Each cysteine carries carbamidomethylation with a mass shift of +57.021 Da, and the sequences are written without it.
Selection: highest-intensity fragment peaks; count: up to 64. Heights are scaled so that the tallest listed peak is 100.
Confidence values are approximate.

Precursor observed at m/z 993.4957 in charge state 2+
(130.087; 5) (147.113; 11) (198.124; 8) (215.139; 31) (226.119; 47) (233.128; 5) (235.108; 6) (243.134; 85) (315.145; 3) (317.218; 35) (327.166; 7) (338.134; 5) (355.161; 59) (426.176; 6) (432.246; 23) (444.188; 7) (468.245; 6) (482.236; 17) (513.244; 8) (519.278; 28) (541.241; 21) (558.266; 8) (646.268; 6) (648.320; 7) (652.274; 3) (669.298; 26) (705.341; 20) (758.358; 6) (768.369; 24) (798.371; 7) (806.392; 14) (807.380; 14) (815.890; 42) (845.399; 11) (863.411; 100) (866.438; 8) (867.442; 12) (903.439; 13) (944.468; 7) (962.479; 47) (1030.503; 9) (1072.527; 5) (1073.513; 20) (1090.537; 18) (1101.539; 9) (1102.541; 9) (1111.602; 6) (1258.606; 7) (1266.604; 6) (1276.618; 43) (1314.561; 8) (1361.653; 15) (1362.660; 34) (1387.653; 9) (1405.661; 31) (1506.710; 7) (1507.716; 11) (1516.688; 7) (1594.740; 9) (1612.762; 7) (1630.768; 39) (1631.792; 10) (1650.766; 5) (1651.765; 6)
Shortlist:
- IEIPQEWQVGTGESN[Deamidated]GLK (confidence 99%)
Modifications: deamidation on N15 | Chemical formula: C87H136N22O31 | Matched intensity: 79% | Backbone bonds with an ion: 14 of 17 | Protein's organism: Cajanus cajan | Precursor neutral mass: 1984.977 Da | Residues the ladder does not order: I1-E2, P4-Q5, G16-L17
Peak annotations:
130.087  y1-NH3
147.113  y1
198.124  int. PQ-CO
215.139  a2
226.119  int. PQ
243.134  b2
315.145  int. WQ
317.218  y3
355.161  int. PQE
426.176  int. QEW-H2O
432.246  y4
444.188  int. QEW
468.245  int. EIPQ
519.278  y5
541.241  int. PQEW
648.320  y6
669.298  int. PQEWQ
705.341  y7
758.358  y14-H2O(2+)
768.369  int. PQEWQV
806.392  y8
807.380  y15-NH3(2+)
815.890  y15(2+)
845.399  y9-H2O
863.411  y9
944.468  y10-H2O
962.479  y10
1072.527  y11-H2O
1073.513  y11-NH3
1090.537  y11
1258.606  y12-H2O
1276.618  y12
1387.653  y13-H2O
1405.661  y13
1516.688  y14-NH3
1612.762  y15-H2O
1630.768  y15
1651.765  b15-H2O

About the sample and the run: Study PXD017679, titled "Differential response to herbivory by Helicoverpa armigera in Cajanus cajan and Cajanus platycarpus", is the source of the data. The origin of the sample is Cajanus cajan. The sample: material: leaf. The peptides result from digestion with trypsin. Instrument of acquisition: Q Exactive HF.